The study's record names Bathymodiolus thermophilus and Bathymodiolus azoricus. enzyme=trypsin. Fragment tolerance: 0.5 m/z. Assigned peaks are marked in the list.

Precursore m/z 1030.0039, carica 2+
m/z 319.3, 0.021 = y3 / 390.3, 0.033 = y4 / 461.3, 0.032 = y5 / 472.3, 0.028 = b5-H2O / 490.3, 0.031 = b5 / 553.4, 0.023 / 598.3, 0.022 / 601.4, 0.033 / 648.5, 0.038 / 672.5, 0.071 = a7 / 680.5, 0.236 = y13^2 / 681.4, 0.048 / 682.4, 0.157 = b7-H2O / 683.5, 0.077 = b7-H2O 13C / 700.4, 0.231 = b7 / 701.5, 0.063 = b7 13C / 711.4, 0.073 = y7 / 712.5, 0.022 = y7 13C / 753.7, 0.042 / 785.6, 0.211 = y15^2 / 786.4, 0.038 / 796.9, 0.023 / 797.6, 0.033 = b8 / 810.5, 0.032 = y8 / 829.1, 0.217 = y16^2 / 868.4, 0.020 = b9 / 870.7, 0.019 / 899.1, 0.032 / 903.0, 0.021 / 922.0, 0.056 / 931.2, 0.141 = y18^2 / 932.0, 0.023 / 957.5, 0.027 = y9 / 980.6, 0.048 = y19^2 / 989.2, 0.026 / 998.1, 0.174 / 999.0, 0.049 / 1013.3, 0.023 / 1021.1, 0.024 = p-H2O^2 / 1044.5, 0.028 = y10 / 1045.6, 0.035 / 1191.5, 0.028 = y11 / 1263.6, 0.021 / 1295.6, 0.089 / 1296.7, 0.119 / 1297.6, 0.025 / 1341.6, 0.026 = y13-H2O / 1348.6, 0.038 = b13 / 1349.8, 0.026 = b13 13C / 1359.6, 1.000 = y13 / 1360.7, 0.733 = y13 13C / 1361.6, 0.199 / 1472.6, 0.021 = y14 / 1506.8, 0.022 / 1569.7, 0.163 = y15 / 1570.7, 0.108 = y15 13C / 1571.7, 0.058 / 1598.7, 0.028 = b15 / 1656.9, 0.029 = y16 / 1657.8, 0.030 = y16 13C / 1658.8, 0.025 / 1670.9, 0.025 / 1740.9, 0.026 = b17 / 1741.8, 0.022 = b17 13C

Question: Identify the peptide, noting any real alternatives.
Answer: VVGFSPIPAM(+15.99)SM(+15.99)VSYAAGSR
P(correct): 99%
Alternatives: none found